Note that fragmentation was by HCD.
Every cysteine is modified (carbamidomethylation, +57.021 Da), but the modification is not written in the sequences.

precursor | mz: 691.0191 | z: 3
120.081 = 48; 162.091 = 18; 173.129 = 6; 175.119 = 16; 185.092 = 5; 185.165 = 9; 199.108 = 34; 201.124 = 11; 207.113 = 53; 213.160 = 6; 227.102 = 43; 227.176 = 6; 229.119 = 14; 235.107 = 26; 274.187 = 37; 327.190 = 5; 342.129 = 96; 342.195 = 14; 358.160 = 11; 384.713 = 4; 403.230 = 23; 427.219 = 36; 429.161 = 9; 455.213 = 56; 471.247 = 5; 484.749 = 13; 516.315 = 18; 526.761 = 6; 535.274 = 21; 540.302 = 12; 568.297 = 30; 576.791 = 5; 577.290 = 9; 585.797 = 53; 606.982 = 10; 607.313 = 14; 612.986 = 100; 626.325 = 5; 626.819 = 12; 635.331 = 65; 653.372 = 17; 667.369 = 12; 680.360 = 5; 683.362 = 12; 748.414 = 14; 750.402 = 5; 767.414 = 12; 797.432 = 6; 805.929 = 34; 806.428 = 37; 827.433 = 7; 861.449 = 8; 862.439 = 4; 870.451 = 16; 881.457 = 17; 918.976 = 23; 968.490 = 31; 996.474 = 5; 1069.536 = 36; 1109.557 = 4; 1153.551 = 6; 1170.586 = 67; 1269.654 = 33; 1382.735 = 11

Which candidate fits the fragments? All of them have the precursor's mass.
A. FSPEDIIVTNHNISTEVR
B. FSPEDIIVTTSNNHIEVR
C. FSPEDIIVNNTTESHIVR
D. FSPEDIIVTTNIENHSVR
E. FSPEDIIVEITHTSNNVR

Answer: B

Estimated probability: 0.99
Annotated peaks: y1 175.119 | y2 274.187 | y3 403.230 | y4 516.315 | y5 653.372 | y5++ 327.190 | y6 767.414 | y7 881.457 | y8 968.490 | y8++ 484.749 | y9 1069.536 | y9++ 535.274 | y10 1170.586 | y10++ 585.797 | y11 1269.654 | y11++ 635.331 | y12 1382.735 | y13++ 748.414 | y14++ 805.929 | y15++ 870.451 | y16++ 918.976 | y16+++ 612.986 | b2 235.107 | y9-NH3++ 526.761 | y10-NH3 1153.551 | y10-H2O++ 576.791 | y11-H2O++ 626.325 | y11-NH3++ 626.819 | y12-NH3++ 683.362 | y15-H2O++ 861.449 | a2 207.113 | internal-VT-CO 173.129 | internal-SP 185.092 | internal-IV-CO 185.165 | internal-PE-CO 199.108 | internal-VT 201.124 | internal-IV 213.160 | internal-PE 227.102 | internal-II 227.176 | internal-DI 229.119 | internal-PED 342.129 | internal-EDI 358.160 | internal-SPED 429.161 | internal-PEDI 455.213 | internal-EDII 471.247 | internal-PEDII 568.297 | internal-PEDIIV 667.369 | imm. F 120.081 | y14++ 13C 806.428